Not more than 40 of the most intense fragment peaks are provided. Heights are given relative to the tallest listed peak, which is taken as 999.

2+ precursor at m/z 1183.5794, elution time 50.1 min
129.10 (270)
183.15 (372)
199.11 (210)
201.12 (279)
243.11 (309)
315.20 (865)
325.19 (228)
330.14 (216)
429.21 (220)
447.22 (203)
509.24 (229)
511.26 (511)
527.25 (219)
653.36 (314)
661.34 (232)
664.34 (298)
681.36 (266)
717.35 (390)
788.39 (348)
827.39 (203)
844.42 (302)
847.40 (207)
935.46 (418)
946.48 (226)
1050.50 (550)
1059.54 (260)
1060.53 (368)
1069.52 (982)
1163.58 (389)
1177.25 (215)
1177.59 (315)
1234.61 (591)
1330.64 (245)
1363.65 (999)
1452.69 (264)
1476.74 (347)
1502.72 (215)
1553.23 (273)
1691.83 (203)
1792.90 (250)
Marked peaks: 717.35 is y6, 788.39 is y7 +A, 935.46 is y8 +F, 1050.50 is y9 +D, 1163.58 is y10 +L, 1234.61 is y11 +A, 1363.65 is y12 +E, 1476.74 is y13 +I, 1691.83 is y15 +NT, 1792.90 is y16 +T, 1069.52 is y19 2+ +PTF, 1060.53 is y19-H2O 2+, 201.12 is a2, 199.11 is PT internal, 447.22 is PTFT internal
Peptide: EVPTFTNTIEALDFAGQQ[+0.9840]LDR [low, 50%]; alternatively EVPTFTNTIEALDFAGQ[+0.9840]QLDR [low, 45%]
Same sequence; the site is what is uncertain.
Source protein: Oligopeptidase A (Celly_2107, F0REF3); Observed mass: 2365.144 Da

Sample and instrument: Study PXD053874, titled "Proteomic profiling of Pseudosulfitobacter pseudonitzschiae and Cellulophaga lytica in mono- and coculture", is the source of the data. Species in the dataset: Cellulophaga lytica and Pseudosulfitobacter pseudonitzschiae. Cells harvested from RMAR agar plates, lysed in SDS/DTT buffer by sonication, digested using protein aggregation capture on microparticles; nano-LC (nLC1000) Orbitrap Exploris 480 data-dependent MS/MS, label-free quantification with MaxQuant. The sample: material: cells from agar colonies; medium: RMAR agar (1.2% agar). The protein sample was treated with trypsin for digestion. Which instrument and fragmentation? Orbitrap Exploris 480 and HCD.